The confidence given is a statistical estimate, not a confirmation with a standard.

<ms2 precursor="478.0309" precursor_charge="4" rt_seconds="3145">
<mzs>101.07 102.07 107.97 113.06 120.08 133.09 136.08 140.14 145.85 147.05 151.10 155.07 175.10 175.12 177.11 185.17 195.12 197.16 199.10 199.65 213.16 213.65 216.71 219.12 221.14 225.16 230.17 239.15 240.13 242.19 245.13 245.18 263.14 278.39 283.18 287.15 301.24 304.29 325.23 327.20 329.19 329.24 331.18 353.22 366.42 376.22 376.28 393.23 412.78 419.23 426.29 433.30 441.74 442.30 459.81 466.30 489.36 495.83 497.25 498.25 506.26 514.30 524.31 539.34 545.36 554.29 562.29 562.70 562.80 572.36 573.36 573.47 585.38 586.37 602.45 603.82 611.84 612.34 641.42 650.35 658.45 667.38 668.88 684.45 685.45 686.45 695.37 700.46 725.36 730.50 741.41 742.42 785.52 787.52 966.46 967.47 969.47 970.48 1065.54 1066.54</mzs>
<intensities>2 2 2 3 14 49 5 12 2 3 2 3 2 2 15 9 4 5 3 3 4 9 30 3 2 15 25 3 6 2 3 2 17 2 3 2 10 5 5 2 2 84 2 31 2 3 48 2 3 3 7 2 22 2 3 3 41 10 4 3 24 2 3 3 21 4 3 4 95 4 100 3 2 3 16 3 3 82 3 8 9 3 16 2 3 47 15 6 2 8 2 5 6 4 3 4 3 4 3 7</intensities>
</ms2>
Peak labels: {"376.28": "y1", "489.36": "y2", "245.18": "y2^2", "700.46": "y4", "506.26": "y6^2", "562.80": "y7^2", "612.34": "y8^2", "668.88": "y9^2", "742.42": "y10^2", "329.24": "b1", "426.29": "b2", "573.36": "b3", "686.45": "b4", "785.52": "b5", "586.37": "y3-NH3", "497.25": "y6-H2O^2", "554.29": "y7-NH3^2", "603.82": "y8-NH3^2", "301.24": "a1", "545.36": "a3", "658.45": "a4", "185.17": "LV-CO internal", "213.16": "LV internal", "245.13": "PF internal", "120.08": "Imm-F", "230.17": "tag ion"}
Top candidate: [+229.1629]-VPFLVLEC[+57.0215]PNLK[+229.1629] plus a sodium ion in place of a proton (+21.982 Da), site not determined (highly likely)
From protein: Oligosaccharyltransferase complex subunit OSTC (Ostc, B0K025) | Position in protein: 7-18 | Species: Rattus norvegicus | Measured neutral mass: 1908.094 Da

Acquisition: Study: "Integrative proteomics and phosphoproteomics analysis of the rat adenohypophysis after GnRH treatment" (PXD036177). Taxon: Rattus norvegicus. Sample conditions: material: adenohypophysis; multiplexed conditions: negative control and GnRH (gonadorelin) treated. Digestion was done with trypsin. Acquired on Q Exactive HF with HCD.